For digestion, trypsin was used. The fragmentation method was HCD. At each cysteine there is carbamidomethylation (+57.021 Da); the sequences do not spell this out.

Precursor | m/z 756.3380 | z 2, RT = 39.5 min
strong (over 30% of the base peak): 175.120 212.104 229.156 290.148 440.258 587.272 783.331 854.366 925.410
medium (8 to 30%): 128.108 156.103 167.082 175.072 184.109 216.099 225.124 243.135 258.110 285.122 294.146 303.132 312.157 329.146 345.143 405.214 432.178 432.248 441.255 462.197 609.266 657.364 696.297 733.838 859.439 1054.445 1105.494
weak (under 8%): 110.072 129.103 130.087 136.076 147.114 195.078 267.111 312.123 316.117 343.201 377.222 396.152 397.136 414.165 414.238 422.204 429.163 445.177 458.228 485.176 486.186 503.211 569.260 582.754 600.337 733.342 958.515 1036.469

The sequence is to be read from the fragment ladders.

Precursor record: m/z 756.3380 | charge 2+ | neutral mass 1510.661 Da.

y series, reading in from the C-terminus, initial value water plus a proton (19.018):
y1 175.120: +156.102 = R
y2 290.148: +115.028 = D
y4 462.197: +172.049 = tentatively D + G, order unknown
y5 609.266: +147.069 = F
y6 696.297: +87.031 = S
y7 783.331: +87.034 = S
y8 854.366: +71.035 = A
y9 925.410: +71.044 = A
y10 1054.445: +129.035 = E
From the final y ion to the full peptide (MH+): 457.22 = unidentified residues

From the N-terminus, the b series, with one proton (1.007) as its origin:
b1 156.103: +155.096 = L/I with the terminal +42.01
b2 243.135: +87.032 = S
b4 458.228: +215.093 = tentatively N + T, or Q + S, order unknown
b5 587.272: +129.044 = E

That gives [Acetyl]-LS<215.093>EAASSF<172.049>DR; these steps do not settle the rest. L stands for leucine or isoleucine, which have the same mass.

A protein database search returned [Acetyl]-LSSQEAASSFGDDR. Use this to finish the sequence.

215.093: SQ, 215.091 by calculation
172.049: GD, 172.048 by calculation
Calculated mass 1510.654 Da; observed 1510.661 Da.

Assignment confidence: secure, 99%
Peaks accounted for: 128.108 = a1; 156.103 = b1; 175.072 = int SS; 175.120 = y1; 216.099 = int SQ; 225.124 = b2-H2O; 243.135 = b2; 258.110 = int QE; 285.122 = int SSQ-H2O; 290.148 = y2; 303.132 = int SSQ; 312.157 = b3-H2O; 329.146 = int QEA; 345.143 = int SQE; 432.178 = int SSQE; 458.228 = b4; 462.197 = y4; 569.260 = b5-H2O; 582.754 = y11-H2O(2+); 587.272 = b5; 609.266 = y5; 696.297 = y6; 783.331 = y7; 854.366 = y8; 925.410 = y9; 1054.445 = y10